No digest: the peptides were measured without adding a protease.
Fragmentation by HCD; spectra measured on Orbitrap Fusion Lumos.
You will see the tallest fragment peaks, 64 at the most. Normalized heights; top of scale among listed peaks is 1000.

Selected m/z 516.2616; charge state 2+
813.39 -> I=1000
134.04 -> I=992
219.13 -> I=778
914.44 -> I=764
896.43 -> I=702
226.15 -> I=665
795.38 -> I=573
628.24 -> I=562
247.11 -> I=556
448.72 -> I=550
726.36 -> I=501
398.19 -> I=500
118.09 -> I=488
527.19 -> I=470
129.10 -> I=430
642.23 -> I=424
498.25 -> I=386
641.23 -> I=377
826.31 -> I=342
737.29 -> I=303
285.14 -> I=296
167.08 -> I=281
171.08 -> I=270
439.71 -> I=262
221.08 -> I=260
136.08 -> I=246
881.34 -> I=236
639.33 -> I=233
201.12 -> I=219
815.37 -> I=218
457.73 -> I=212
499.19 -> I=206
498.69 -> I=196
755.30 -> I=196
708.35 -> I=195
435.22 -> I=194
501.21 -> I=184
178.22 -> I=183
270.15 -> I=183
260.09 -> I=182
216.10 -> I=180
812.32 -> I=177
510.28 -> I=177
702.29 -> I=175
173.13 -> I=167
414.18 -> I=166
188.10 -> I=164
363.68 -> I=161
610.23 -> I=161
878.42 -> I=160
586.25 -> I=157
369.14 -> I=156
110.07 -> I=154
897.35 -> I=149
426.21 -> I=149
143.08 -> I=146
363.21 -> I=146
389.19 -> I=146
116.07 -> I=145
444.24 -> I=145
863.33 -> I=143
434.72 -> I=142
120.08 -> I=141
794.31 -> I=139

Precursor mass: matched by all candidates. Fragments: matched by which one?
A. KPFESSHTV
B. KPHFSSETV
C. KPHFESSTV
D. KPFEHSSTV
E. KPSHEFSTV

C
Per candidate, the matched b and y ions number 6 for A, 9 for B, 11 for C, 9 for D and 8 for E.

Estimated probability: 99%
Peak labels: immonium H (110.07) | y1 (118.09) | immonium F (120.08) | y2-18 (201.12) | y2 (219.13) | b2 (226.15) | int(HF) (285.14) | b3 (363.21) | b6^2 (363.68) | b7-18^2 (398.19) | int(HFE) (414.18) | b8-18^2 (448.72) | b8^2 (457.73) | int(HFES) (501.21) | b4 (510.28) | b5 (639.33) | b6-18 (708.35) | b6 (726.36) | b7-18 (795.38) | b7 (813.39) | b8-18 (896.43) | b8 (914.44)